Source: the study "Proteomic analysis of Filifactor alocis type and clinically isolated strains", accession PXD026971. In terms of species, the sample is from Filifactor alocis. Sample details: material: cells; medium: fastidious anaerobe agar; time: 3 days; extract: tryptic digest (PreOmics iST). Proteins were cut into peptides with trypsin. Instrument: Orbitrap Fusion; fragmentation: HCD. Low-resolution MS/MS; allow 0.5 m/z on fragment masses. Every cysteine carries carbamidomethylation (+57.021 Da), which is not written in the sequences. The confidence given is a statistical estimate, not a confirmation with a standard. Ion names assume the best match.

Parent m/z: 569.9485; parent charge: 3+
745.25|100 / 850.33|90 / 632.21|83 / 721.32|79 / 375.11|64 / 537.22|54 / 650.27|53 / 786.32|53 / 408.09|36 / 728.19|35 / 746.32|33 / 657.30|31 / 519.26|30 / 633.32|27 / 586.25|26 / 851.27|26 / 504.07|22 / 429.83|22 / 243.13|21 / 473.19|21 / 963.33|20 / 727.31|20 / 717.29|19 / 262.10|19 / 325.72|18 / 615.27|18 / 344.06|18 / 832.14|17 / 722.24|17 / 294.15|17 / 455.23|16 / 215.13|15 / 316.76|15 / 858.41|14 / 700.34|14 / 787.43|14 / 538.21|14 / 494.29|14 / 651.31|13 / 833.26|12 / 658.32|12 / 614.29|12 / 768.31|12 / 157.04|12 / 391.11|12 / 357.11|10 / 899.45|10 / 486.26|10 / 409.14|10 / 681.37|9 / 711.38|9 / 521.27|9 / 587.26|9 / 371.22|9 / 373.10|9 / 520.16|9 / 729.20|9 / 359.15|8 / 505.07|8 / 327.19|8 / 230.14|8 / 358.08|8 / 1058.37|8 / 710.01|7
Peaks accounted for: 294.15 y2+ | 408.09 y3+ | 537.22 y4+ | 650.27 y5+ | 325.72 y5++ | 721.32 y6+ | 850.33 y7+ | 963.33 y8+ | 262.10 b2+ | 375.11 b3+ | 504.07 b4+ | 632.21 b5+ | 745.25 b6+ | 858.41 b7+ | 429.83 b7++ | 494.29 b8++ | 1058.37 b9+ | 586.25 b10++ | 391.11 y3-NH3+ | 357.11 b3-H2O+ | 614.29 b5-H2O+ | 727.31 b6-H2O+ | 717.29 a6+ | 409.14 y3+ iso1 | 505.07 b4+ iso1 | 538.21 y4+ iso1 | 633.32 b5+ iso1 | 651.31 y5+ iso1 | 722.24 y6+ iso1 | 746.32 b6+ iso1 | 851.27 y7+ iso1
Potential peptides: {"M[+15.9949]NIEQILEAIENM[+15.9949]K": "near certain"}
PTMs: oxidation on M1 and oxidation on M13 | Calculated monoisotopic mass: 1706.8219 Da | Intensity explained: 66% | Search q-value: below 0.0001 | Species: Filifactor alocis